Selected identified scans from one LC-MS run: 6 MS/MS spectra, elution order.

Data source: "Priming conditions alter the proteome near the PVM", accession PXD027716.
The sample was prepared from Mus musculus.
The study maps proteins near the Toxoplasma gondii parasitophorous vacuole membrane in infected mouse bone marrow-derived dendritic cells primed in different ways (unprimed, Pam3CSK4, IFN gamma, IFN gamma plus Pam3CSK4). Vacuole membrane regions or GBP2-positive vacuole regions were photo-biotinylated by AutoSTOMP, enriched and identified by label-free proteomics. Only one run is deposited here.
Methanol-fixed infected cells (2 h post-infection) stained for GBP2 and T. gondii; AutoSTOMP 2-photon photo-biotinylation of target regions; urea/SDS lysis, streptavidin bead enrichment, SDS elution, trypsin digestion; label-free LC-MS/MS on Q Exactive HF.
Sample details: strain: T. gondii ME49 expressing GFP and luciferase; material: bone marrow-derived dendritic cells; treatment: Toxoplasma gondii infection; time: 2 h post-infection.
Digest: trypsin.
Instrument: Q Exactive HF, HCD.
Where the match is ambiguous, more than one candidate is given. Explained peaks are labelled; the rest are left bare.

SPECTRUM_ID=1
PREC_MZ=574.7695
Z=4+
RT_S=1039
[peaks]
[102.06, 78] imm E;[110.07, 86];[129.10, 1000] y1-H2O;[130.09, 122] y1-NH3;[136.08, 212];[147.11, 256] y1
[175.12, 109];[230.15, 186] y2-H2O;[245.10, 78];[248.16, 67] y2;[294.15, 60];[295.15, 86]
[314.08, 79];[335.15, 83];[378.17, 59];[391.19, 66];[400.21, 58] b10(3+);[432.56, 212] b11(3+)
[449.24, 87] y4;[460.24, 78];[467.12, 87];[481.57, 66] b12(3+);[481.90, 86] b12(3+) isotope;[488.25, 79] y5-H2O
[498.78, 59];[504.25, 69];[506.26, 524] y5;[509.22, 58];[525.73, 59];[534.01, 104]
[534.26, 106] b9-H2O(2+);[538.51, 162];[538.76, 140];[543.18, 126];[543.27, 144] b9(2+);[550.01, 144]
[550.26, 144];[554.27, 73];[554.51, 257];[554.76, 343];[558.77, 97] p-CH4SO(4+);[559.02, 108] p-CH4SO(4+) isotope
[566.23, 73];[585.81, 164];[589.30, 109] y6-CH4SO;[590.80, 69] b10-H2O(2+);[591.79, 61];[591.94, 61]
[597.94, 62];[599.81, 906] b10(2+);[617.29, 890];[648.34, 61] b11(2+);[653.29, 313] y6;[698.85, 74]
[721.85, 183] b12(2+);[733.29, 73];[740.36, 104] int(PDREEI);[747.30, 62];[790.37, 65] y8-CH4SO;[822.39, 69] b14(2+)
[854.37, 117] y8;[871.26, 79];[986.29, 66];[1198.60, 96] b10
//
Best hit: SDKKPDREEIPM[Oxidation]SNM[Oxidation]GSNTK 90%
Source protein: Catenin delta-1 (Ctnnd1, P30999); Protein positions: 879-898; Residues whose order the peaks leave open: S1-E9, S13-N14, S17-N18

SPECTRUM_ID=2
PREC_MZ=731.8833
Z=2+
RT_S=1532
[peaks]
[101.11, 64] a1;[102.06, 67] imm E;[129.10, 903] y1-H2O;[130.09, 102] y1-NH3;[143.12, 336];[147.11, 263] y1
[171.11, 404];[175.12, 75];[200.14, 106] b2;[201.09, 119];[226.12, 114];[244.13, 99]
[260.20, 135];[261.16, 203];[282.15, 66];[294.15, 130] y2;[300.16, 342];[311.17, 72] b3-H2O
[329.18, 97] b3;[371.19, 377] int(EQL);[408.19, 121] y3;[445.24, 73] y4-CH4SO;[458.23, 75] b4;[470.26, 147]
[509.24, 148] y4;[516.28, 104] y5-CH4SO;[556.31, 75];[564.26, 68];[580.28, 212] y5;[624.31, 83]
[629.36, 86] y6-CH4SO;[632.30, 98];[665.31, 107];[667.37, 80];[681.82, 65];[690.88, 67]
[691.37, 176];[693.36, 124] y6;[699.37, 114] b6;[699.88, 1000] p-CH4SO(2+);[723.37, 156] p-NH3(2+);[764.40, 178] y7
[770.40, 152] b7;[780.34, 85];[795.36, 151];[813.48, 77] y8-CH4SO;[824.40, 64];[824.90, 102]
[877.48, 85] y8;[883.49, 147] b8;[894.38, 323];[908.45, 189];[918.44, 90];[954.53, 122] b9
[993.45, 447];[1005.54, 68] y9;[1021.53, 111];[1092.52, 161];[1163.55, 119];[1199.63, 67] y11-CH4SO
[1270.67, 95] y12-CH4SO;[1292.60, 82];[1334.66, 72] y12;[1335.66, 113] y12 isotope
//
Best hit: KAEEQLALATNM[Oxidation]K 99%
Source protein: Neutrophil cytosol factor 2 (Ncf2, O70145); Protein positions: 139-151; Residues whose order the peaks leave open: none

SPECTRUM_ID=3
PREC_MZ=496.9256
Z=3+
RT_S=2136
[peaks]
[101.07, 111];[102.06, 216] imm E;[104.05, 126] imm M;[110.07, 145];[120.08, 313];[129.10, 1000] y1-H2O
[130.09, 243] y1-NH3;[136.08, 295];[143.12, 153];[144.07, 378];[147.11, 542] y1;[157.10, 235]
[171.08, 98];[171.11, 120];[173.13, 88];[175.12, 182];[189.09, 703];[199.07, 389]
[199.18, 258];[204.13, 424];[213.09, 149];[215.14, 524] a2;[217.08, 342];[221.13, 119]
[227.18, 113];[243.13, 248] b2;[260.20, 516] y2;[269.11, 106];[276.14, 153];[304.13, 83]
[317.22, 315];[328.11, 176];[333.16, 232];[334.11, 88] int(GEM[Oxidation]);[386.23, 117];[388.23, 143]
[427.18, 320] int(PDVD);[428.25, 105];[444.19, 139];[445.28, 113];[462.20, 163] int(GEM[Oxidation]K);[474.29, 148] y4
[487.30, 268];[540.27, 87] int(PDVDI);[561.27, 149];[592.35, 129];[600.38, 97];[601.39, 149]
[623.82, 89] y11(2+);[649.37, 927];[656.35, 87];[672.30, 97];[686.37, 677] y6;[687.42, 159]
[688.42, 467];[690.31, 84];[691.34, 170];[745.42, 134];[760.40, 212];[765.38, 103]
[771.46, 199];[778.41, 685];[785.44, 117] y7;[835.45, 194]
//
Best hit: IEGEM[Oxidation]KVPDVDIK 99%
Source protein: AHNAK nucleoprotein (Ahnak, E9Q616); Residues whose order the peaks leave open: I1-E2, G3-K6, P8-D9, V10-D11
Probably mixed in: GVM[Oxidation]SLVNVR, 2+, precursor 495.77. Ions: b2 157.10, y1 175.12, b3 304.13, y3 388.23, y4 487.30, y5 600.38, y6 687.42

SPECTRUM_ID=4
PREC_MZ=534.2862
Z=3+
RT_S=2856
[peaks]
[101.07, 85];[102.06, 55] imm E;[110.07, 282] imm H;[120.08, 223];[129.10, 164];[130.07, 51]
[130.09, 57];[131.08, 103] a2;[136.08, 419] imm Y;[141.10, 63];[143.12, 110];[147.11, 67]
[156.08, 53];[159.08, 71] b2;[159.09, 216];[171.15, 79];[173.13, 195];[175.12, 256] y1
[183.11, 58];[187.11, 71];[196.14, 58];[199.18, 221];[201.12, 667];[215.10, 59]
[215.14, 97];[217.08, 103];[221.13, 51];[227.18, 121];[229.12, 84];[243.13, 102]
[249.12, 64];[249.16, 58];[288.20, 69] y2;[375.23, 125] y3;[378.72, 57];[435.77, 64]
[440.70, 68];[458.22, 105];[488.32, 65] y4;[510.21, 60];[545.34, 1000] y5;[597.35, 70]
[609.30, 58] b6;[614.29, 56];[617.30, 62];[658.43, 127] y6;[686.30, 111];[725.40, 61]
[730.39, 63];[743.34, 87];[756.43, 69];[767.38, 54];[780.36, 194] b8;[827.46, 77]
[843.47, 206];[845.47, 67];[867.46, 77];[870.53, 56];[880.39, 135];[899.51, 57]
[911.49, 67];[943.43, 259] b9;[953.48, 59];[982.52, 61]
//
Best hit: SAIEHAGNYIGISLR 99%
Source protein: DnaJ heat shock protein family (Hsp40) member C13 (Dnajc13, D4AFX7); Protein positions: 193-207; Residues whose order the peaks leave open: S1-A2, I3-A6, G7-N8

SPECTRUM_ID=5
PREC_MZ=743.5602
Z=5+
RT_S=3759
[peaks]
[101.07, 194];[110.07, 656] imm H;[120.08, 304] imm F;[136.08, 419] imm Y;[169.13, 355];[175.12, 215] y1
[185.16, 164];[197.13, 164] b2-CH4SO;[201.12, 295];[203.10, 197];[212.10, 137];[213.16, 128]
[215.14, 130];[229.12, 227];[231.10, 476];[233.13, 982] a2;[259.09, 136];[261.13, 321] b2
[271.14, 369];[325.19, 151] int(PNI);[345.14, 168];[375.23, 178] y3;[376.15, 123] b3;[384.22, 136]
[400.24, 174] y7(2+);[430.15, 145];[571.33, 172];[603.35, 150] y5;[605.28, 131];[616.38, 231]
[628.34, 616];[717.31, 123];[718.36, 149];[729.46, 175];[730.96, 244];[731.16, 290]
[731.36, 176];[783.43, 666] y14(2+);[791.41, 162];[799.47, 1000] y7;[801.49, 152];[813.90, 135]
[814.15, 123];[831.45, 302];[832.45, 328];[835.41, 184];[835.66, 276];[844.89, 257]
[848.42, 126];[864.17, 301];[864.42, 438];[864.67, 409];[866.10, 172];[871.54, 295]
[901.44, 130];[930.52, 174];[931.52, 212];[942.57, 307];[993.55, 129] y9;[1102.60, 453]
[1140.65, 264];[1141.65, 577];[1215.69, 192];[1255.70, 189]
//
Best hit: M[Oxidation]LDSGADYLHLDVM[Oxidation]DGHFVPNITFGHPVVESLR 90%
Source protein: Ribulose-phosphate 3-epimerase (Rpe, Q8VEE0); Protein positions: 26-58; Residues whose order the peaks leave open: M1-L2, S4-V19, P20-F24, G25-H26, P27-V28, V29-E30, S31-L32

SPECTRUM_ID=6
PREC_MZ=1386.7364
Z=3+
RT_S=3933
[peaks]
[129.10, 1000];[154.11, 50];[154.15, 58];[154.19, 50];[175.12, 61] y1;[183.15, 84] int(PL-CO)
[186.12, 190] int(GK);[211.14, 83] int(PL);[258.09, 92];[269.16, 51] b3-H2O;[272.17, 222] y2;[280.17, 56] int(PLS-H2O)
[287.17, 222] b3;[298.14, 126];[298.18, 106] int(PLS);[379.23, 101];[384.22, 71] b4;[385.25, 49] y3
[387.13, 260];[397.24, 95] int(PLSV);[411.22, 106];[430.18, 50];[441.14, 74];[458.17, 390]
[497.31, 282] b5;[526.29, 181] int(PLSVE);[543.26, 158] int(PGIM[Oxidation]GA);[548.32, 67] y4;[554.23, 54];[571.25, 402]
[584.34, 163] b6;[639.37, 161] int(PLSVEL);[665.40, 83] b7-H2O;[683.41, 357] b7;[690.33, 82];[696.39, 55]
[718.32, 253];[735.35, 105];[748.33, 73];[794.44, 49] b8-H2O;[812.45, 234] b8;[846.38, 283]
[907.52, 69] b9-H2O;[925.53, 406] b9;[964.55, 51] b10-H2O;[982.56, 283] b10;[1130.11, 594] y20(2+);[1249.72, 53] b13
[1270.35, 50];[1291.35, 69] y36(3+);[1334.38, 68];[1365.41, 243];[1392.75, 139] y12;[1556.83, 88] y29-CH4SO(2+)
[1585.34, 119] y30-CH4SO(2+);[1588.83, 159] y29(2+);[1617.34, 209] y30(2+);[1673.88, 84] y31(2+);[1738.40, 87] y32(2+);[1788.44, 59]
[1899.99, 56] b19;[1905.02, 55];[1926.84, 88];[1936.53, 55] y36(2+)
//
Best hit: TGKPLSVELGPGIM[Oxidation]GAIFDGIQRPLSDISSQTQSIYIPR 90%
Source protein: V-type proton ATPase catalytic subunit A (Atp6v1a, P50516); Protein positions: 82-120; Residues whose order the peaks leave open: T1-K3, P11-I13, M14-D19, G20-D27, I28-I35